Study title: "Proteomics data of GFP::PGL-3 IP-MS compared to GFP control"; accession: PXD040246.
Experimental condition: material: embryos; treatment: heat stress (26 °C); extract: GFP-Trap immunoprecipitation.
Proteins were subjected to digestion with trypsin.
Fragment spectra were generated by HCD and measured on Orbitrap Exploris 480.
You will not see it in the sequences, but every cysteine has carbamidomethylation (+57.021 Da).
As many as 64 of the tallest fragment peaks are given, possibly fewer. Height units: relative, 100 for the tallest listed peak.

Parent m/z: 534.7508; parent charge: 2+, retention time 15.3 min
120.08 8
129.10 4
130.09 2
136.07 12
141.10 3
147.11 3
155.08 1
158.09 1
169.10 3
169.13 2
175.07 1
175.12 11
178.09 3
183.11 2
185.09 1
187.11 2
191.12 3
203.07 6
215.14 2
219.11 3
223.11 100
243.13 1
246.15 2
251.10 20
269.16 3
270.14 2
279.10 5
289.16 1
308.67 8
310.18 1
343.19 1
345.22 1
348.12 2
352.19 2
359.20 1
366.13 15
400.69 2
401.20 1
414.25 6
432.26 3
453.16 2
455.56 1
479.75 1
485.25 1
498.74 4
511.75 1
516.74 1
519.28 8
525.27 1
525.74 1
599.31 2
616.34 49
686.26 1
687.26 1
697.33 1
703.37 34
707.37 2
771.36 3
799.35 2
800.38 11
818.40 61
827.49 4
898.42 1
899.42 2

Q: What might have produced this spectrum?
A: SYDSPSSAVR
Certainty: confident, 99%

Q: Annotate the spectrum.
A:
* 136.07 = immonium Y
* 158.09 = y(1)-17
* 175.07 = internal SS
* 175.12 = y(1)
* 185.09 = internal SP
* 203.07 = internal DS
* 223.11 = a(2)
* 251.10 = b(2)
* 279.10 = internal YD
* 308.67 = y(6)^2
* 343.19 = y(7)-18^2
* 345.22 = y(3)
* 348.12 = b(3)-18
* 352.19 = y(7)^2
* 366.13 = b(3)
* 432.26 = y(4)
* 453.16 = b(4)
* 519.28 = y(5)
* 599.31 = y(6)-17
* 616.34 = y(6)
* 703.37 = y(7)
* 818.40 = y(8)

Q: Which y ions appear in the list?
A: y1, y3, y4, y5, y6, y7 and y8.